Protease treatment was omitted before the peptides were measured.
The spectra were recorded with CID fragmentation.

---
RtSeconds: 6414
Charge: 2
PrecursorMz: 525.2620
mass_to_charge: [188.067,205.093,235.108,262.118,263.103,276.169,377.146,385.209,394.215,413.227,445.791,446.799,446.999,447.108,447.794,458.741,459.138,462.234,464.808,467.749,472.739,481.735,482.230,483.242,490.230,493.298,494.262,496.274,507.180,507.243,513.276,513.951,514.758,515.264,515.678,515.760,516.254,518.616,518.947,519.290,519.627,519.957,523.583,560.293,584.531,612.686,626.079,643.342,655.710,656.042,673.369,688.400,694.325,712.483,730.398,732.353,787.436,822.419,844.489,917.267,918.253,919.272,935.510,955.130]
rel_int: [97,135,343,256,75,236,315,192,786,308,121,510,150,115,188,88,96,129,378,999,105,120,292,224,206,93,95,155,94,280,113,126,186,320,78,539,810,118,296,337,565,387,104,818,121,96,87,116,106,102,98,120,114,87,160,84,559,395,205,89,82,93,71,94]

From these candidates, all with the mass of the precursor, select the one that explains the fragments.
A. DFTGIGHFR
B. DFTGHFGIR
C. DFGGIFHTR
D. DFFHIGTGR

Final answer: C, DFGGIFHTR. Matched b and y ion counts: 4 for A, 4 for B, 9 for C and 4 for D.

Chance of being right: 99%
Explained peaks: y(8)++ (467.749), y(4) (560.293), p-H2O++ (516.254), y(7)++ (394.215), a(2) (235.108), b(4) (377.146), y(3) (413.227), internal-FGG (262.118), y(2) (276.169), b(5) (490.230), y(7)-H2O++ (385.209), y(6) (730.398), a(5) (462.234), y(8)-H2O++ (458.741), b(2) (263.103)